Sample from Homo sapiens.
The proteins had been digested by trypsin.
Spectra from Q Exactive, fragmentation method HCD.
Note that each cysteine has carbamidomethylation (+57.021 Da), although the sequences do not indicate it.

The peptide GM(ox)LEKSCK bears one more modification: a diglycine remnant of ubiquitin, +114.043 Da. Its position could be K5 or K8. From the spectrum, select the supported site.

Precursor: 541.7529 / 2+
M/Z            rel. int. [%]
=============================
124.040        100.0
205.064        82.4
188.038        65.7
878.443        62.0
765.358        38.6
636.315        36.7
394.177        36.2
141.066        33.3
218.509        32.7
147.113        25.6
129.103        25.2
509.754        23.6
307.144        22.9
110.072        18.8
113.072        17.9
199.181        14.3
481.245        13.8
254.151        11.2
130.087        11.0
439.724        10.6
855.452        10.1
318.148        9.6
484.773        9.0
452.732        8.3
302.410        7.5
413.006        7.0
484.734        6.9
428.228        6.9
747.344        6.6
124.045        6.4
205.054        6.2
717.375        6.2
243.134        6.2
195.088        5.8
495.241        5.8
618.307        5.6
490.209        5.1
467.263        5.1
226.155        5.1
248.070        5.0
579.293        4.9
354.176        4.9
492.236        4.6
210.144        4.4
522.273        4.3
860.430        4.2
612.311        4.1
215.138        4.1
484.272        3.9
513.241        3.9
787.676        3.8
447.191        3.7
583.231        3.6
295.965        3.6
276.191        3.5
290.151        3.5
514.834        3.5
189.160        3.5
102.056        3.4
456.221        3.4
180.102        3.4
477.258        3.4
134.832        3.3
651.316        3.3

Fits K5, not K8: y1 at 147.113, y2 at 307.144 and y3 at 394.177. With the modification at K5, the peptide reads GM(ox)LEK(gg)SCK.

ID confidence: confident, 99%
Annotated peaks:
- imm(E), 102.06
- y1-H2O, 129.10
- y1-NH3, 130.09
- b2-CH4SO, 141.07
- y1, 147.11
- b2, 205.06
- b3-CH4SO, 254.15
- a3, 290.15
- y2, 307.14
- b3, 318.15
- y3, 394.18
- y6++, 439.72
- b4, 447.19
- y7-CH4SO++, 481.25
- int. K(gg)SC, 490.21
- precursor-CH4SO++, 509.75
- y7++, 513.24
- y4-H2O, 618.31
- y4, 636.32
- y5-H2O, 747.34
- y5, 765.36
- y6-H2O, 860.43
- y6, 878.44